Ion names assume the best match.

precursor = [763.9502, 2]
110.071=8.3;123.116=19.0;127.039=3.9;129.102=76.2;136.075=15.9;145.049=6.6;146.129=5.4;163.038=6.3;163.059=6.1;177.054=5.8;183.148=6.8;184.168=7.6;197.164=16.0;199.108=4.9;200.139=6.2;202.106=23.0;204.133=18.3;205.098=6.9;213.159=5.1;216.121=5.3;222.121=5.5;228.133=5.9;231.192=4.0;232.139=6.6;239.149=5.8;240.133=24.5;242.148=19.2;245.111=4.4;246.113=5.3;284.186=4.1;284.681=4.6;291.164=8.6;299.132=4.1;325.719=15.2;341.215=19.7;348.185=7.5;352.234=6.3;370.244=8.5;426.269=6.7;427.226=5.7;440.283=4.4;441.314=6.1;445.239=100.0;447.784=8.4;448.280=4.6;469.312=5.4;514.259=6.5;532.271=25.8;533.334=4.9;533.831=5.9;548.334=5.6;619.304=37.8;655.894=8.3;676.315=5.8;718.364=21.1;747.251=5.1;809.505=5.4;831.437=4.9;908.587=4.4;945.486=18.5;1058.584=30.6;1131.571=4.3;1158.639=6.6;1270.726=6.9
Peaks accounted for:
204.133,y2
291.164,y3
348.185,y4
445.239,y5
532.271,y6
619.304,y7
718.364,y8
945.486,y10
1058.584,y11
1270.726,y13
370.244,b3
469.312,b4
908.587,b8
129.102,y1-H2O
427.226,y5-H2O
514.259,y6-H2O
239.149,b2-H2O
240.133,b2-NH3
352.234,b3-H2O
441.314,a4
200.139,internal-LN-CO
213.159,internal-LV
228.133,internal-LN
242.148,internal-QL
299.132,internal-PGSG
341.215,internal-QLV
440.283,internal-LVLN
Sequence: KQLVLNLVSSPGSGK
Posterior probability: 0.99
PTMs: none
Molecular formula: C67H119N19O21
Calculated mass: 1525.8828 Da
Share of listed intensity explained: 64%
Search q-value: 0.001
Neutral mass: 1525.886 Da
Stretches of unproven order: K1-Q2, N6-L7, G14-K15

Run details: Peptides were generated by digestion with trypsin. Tandem mass spectra were obtained by HCD.